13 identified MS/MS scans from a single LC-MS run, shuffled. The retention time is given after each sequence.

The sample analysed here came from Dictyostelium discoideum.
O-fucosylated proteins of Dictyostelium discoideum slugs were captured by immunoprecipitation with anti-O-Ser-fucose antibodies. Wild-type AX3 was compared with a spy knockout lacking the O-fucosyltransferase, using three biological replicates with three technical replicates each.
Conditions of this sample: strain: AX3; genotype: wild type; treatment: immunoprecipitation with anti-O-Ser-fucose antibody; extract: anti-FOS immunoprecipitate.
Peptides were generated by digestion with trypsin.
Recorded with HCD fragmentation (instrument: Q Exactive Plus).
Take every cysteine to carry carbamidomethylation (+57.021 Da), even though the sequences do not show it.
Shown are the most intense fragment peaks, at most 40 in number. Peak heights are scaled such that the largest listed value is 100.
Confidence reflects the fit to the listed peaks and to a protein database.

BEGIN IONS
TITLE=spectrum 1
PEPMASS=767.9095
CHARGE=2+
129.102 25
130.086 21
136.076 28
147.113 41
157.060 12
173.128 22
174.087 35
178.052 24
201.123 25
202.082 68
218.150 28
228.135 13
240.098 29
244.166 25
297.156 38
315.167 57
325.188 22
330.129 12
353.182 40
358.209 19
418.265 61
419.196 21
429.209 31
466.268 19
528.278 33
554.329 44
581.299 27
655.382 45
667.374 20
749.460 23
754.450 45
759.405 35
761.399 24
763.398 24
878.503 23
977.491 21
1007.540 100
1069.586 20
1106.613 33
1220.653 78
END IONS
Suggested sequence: NSINVEEAFISLAK (confidence 99%)
Annotated peaks: 129.10 = y1-H2O; 130.09 = y1-NH3; 147.11 = y1; 174.09 = a2; 201.12 = y2-NH3; 202.08 = b2; 218.15 = y2; 228.14 = internal-IN; 297.16 = b3-H2O; 315.17 = b3; 330.13 = internal-EEA; 418.27 = y4; 429.21 = b4; 528.28 = b5; 667.37 = y12++; 749.46 = y7; 759.41 = prec-NH3++; 878.50 = y8; 1007.54 = y9; 1106.61 = y10; 1220.65 = y11
Retention time: 49.0 min

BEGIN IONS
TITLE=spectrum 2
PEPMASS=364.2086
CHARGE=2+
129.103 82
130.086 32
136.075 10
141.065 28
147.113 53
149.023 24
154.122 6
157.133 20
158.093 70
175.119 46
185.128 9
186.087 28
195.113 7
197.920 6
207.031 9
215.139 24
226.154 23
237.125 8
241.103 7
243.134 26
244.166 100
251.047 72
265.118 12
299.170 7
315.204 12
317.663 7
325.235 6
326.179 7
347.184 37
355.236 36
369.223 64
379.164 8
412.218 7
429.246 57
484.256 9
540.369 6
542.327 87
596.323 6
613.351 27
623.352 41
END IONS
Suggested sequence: NALNAPK (confidence 99%)
Annotated peaks: 129.10 = y1-H2O; 130.09 = y1-NH3; 147.11 = y1; 157.13 = internal-AL-CO; 158.09 = a2; 185.13 = internal-AL; 186.09 = b2; 226.15 = y2-H2O; 244.17 = y2; 299.17 = b3; 315.20 = y3; 412.22 = y4-NH3; 429.25 = y4; 484.26 = b5; 542.33 = y5
Retention time: 13.6 min

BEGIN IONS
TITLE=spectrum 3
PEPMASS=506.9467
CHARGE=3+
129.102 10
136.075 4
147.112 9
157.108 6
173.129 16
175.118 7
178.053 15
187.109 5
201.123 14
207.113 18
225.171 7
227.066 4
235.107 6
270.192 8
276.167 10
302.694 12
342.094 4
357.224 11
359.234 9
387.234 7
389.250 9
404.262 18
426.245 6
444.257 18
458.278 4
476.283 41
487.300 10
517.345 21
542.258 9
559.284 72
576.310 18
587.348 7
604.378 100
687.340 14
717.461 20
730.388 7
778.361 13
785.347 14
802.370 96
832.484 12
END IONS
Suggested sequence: RLSSDQDISLTRK (confidence 99%)
Annotated peaks: 129.10 = y1-H2O; 147.11 = y1; 173.13 = internal-LS-CO; 201.12 = internal-LS; 270.19 = b2; 302.69 = y5++; 357.22 = b3; 359.23 = y6++; 387.23 = y3-NH3; 404.26 = y3; 426.25 = b4-H2O; 444.26 = b4; 517.35 = y4; 542.26 = b5-NH3; 559.28 = b5; 587.35 = y5-NH3; 604.38 = y5; 687.34 = b6; 717.46 = y6; 785.35 = b7-NH3; 802.37 = b7; 832.48 = y7
Retention time: 19.5 min

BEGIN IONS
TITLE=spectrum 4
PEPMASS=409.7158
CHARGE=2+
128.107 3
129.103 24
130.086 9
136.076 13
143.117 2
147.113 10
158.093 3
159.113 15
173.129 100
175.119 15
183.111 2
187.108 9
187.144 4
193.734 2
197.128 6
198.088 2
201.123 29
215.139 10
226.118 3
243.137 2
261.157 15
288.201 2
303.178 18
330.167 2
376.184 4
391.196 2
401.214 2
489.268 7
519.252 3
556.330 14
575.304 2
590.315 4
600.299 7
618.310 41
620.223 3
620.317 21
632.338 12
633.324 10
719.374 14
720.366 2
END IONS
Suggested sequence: SIEIDNK (confidence 98%)
Annotated peaks: 129.10 = y1-H2O; 130.09 = y1-NH3; 147.11 = y1; 173.13 = a2; 183.11 = b2-H2O; 201.12 = b2; 215.14 = internal-IE-CO; 243.14 = internal-IE; 261.16 = y2; 330.17 = b3; 376.18 = y3; 489.27 = y4; 600.30 = y5-H2O; 618.31 = y5
Retention time: 17.7 min

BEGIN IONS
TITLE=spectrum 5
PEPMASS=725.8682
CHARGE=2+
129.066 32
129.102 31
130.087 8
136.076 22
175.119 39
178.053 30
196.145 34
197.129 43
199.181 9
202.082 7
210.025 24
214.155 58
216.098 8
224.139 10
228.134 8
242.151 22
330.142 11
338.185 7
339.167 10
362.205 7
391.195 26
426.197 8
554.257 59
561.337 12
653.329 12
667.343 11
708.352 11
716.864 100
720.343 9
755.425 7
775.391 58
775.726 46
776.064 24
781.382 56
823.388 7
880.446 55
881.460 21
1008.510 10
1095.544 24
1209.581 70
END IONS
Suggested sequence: QINSQVNIYSER (confidence 99%)
Annotated peaks: 136.08 = immonium Y; 175.12 = y1; 202.08 = internal-NS; 214.16 = a2; 216.10 = internal-SQ; 224.14 = b2-H2O; 228.13 = internal-IN; 242.15 = b2; 330.14 = internal-NSQ; 338.19 = b3-H2O; 339.17 = b3-NH3; 391.20 = y3; 426.20 = b4-NH3; 554.26 = y4; 653.33 = b6-NH3; 667.34 = y5; 716.86 = prec-H2O++; 781.38 = y6; 880.45 = y7; 1008.51 = y8; 1095.54 = y9; 1209.58 = y10
Retention time: 27.0 min

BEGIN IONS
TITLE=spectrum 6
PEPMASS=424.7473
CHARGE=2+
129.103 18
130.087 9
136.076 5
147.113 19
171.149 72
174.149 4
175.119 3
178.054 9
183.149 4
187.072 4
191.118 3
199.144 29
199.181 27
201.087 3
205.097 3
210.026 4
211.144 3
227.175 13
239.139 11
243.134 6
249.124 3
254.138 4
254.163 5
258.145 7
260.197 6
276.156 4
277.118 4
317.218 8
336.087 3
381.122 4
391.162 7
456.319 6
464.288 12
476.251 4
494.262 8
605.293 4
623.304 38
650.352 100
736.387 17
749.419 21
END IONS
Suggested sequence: VVGEFGLK (confidence 99%)
Annotated peaks: 129.10 = y1-H2O; 130.09 = y1-NH3; 147.11 = y1; 171.15 = a2; 187.07 = internal-GE; 199.14 = b2; 205.10 = internal-FG; 249.12 = internal-EF-CO; 260.20 = y2; 277.12 = internal-EF; 317.22 = y3; 391.16 = internal-GEFG; 464.29 = y4; 650.35 = y6; 749.42 = y7
Retention time: 28.7 min

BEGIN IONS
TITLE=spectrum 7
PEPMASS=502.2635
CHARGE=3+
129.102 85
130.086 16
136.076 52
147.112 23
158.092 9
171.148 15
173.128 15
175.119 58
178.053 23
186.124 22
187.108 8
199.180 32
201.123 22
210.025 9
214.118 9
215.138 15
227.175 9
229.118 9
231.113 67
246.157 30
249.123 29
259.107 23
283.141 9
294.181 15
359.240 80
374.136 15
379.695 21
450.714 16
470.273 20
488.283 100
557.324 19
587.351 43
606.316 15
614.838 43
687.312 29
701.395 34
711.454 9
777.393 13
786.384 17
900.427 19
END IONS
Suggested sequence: EFDGKQVNVEIAR (confidence 99%)
Annotated peaks: 158.09 = y1-NH3; 175.12 = y1; 186.12 = internal-GK; 201.12 = internal-VE-CO; 214.12 = internal-VN; 229.12 = internal-VE; 246.16 = y2; 249.12 = a2; 259.11 = b2-H2O; 294.18 = y5++; 359.24 = y3; 374.14 = b3-H2O; 450.71 = b8-H2O++; 470.27 = y4-H2O; 488.28 = y4; 557.32 = y10++; 587.35 = y5; 614.84 = y11++; 687.31 = b6-H2O; 701.40 = y6; 786.38 = b7-H2O; 900.43 = b8-H2O
Retention time: 27.3 min

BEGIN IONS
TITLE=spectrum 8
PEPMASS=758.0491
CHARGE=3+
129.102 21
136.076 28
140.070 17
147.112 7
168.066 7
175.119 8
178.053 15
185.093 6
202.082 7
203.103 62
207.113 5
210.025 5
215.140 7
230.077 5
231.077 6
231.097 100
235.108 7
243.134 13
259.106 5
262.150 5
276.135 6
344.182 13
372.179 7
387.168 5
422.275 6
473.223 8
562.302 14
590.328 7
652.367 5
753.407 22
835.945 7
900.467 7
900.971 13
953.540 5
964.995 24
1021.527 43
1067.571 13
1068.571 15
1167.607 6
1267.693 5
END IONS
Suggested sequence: TEIEEFQQSINSLTTEFKK (confidence 99%)
Annotated peaks: 129.10 = y1-H2O; 147.11 = y1; 202.08 = internal-NS; 203.10 = a2; 215.14 = internal-LT; 231.10 = b2; 243.13 = internal-EI; 276.14 = internal-FQ; 344.18 = b3; 372.18 = internal-EIE; 422.28 = y3; 473.22 = b4; 652.37 = y5; 753.41 = y6; 835.95 = y14++; 900.47 = y15++; 900.97 = y15++ isotope; 953.54 = y8; 965.00 = y16++; 1021.53 = y17++; 1067.57 = y9; 1068.57 = y9 isotope; 1267.69 = y11
Retention time: 48.8 min

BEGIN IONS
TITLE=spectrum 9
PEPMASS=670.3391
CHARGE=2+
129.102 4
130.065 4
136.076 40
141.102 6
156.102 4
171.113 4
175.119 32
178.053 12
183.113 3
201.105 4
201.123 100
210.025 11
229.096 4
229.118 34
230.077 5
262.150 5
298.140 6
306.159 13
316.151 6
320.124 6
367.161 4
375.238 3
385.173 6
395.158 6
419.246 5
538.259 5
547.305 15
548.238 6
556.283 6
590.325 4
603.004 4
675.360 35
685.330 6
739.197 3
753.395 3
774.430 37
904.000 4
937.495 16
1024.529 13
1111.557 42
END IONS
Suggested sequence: DISSYVQQIMR (confidence 99%)
Annotated peaks: 136.08 = immonium Y; 175.12 = y1; 201.12 = a2; 229.12 = b2; 298.14 = b3-H2O; 306.16 = y2; 316.15 = b3; 385.17 = b4-H2O; 419.25 = y3; 547.31 = y4; 548.24 = b5-H2O; 556.28 = y9++; 675.36 = y5; 774.43 = y6; 937.50 = y7; 1024.53 = y8; 1111.56 = y9
Retention time: 49.1 min

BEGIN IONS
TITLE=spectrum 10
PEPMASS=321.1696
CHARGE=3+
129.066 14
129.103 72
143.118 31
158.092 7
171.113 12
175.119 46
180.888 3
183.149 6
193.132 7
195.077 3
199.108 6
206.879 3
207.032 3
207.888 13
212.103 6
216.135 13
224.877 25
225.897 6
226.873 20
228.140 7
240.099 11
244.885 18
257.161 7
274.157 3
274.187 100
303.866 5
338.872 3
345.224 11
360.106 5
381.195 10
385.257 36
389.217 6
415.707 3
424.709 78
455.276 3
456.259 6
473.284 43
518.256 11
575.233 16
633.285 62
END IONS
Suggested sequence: LSKDEDVR (confidence 99%)
Annotated peaks: 158.09 = y1-NH3; 175.12 = y1; 216.14 = internal-SK; 257.16 = y2-NH3; 274.19 = y2; 360.11 = internal-DED; 381.20 = y6++; 389.22 = y3; 415.71 = y7-H2O++; 424.71 = y7++; 518.26 = y4; 633.29 = y5
Retention time: 11.0 min

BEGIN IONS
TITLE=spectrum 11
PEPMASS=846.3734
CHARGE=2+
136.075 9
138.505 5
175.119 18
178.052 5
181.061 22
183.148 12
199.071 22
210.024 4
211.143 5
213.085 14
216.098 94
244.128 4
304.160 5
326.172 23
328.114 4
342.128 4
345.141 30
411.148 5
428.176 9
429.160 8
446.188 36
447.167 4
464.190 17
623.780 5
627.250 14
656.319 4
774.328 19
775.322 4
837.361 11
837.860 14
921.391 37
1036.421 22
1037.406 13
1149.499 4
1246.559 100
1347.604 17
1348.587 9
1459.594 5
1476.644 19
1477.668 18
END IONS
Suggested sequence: SQETPLDFFYCER (confidence 99%)
Annotated peaks: 136.08 = immonium Y; 175.12 = y1; 183.15 = internal-PL-CO; 199.07 = b2-NH3; 211.14 = internal-PL; 216.10 = b2; 304.16 = y2; 326.17 = internal-PLD; 328.11 = b3-NH3; 345.14 = b3; 428.18 = b4-H2O; 429.16 = b4-NH3; 446.19 = b4; 447.17 = y3-NH3; 464.19 = y3; 623.78 = y9++; 627.25 = y4; 656.32 = b6; 774.33 = y5; 837.36 = prec-H2O++; 837.86 = prec-NH3++; 921.39 = y6; 1036.42 = y7; 1149.50 = y8; 1246.56 = y9; 1347.60 = y10; 1476.64 = y11
Retention time: 47.4 min

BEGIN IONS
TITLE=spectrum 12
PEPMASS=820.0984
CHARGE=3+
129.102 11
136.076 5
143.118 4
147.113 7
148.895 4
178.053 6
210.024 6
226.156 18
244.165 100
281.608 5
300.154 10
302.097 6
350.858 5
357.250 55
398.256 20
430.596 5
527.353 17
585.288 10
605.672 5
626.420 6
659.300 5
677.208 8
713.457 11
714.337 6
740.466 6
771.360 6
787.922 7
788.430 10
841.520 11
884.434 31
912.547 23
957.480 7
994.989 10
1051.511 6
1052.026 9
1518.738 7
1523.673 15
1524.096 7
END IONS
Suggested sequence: LADEGVEAVGSGISNFAQSVGIIPK (confidence 99%)
Annotated peaks: 129.10 = y1-H2O; 147.11 = y1; 226.16 = y2-H2O; 244.17 = y2; 300.15 = b3; 302.10 = internal-DEG; 357.25 = y3; 527.35 = y5; 585.29 = b6; 626.42 = y6; 713.46 = y7; 714.34 = b7; 787.92 = y16++; 788.43 = y16++ isotope; 841.52 = y8; 884.43 = b9; 912.55 = y9
Retention time: 55.1 min

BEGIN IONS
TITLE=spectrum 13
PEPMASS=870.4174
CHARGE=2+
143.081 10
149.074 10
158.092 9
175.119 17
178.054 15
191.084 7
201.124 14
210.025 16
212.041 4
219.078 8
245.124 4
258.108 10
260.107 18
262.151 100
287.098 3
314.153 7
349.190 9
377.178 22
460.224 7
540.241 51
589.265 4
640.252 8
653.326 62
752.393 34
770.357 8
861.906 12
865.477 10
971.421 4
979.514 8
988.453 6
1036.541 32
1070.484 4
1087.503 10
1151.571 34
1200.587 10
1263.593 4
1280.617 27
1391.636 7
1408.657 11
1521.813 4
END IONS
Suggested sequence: LSMQEDGNLVIYDSR (confidence 99%)
Annotated peaks: 158.09 = y1-NH3; 175.12 = y1; 191.08 = internal-SM-CO; 201.12 = b2; 219.08 = internal-SM; 245.12 = y2-NH3; 258.11 = internal-QE; 260.11 = internal-MQ; 262.15 = y2; 287.10 = internal-DGN; 314.15 = b3-H2O; 377.18 = y3; 460.22 = b4; 540.24 = y4; 589.27 = b5; 653.33 = y5; 752.39 = y6; 770.36 = y13++; 861.91 = prec-NH3++; 865.48 = y7; 971.42 = b9-NH3; 979.51 = y8; 1036.54 = y9; 1070.48 = b10-NH3; 1087.50 = b10; 1151.57 = y10; 1200.59 = b11; 1263.59 = y11-NH3; 1280.62 = y11; 1391.64 = y12-NH3; 1408.66 = y12
Retention time: 37.7 min